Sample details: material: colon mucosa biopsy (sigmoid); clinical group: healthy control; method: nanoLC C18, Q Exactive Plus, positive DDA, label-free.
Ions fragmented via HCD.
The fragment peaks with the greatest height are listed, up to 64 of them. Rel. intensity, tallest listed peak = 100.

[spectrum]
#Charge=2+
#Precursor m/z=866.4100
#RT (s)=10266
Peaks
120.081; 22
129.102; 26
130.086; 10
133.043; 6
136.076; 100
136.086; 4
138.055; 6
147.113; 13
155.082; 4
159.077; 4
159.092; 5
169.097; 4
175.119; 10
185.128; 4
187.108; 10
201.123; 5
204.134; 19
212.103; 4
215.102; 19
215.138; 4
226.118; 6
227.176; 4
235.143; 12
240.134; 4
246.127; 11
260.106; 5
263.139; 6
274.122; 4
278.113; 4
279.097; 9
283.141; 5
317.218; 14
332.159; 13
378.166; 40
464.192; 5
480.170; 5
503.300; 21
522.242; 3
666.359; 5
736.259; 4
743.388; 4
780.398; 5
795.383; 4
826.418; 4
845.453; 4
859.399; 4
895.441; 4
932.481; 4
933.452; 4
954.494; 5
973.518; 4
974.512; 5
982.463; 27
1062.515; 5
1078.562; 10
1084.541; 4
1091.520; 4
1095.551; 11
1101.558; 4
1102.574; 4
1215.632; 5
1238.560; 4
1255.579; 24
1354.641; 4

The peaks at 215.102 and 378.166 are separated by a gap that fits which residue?
A difference of 163.064 is observed; it matches tyrosine (Y), residue mass 163.063.

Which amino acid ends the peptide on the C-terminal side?
Lysine (K)

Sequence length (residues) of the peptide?
14 amino acid residues.

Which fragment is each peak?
{"129.102": "y1-H2O", "130.086": "y1-NH3", "133.043": "Imm-C(cam)", "136.076": "Imm-Y", "147.113": "y1", "159.092": "Imm-W", "187.108": "a2", "201.123": "IS internal", "204.134": "y2", "215.102": "b2", "235.143": "YV-CO internal", "246.127": "C[Carbamidomethyl]I-CO internal", "260.106": "VC[Carbamidomethyl] internal", "263.139": "YV internal", "274.122": "C[Carbamidomethyl]I internal", "278.113": "NY internal", "279.097": "DY internal", "317.218": "y3", "378.166": "b3", "464.192": "NYW internal", "480.170": "SDNY internal", "503.300": "y4", "666.359": "y5", "780.398": "y6", "895.441": "y7", "982.463": "y8", "1095.551": "y9", "1238.560": "y10-NH3", "1255.579": "y10", "1354.641": "y11"}

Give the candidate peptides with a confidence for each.
VDYVC[Carbamidomethyl]ISDNYWLGK (confidence 0.99)

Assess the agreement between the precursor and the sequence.
The calculated value is m/z 866.4060, and the resulting error is +4.6 ppm.

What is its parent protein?
Cytosolic non-specific dipeptidase (CNDP2, Q96KP4), residues 188 to 201.

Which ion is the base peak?
m/z 136.076: Imm-Y, the immonium ion of tyrosine.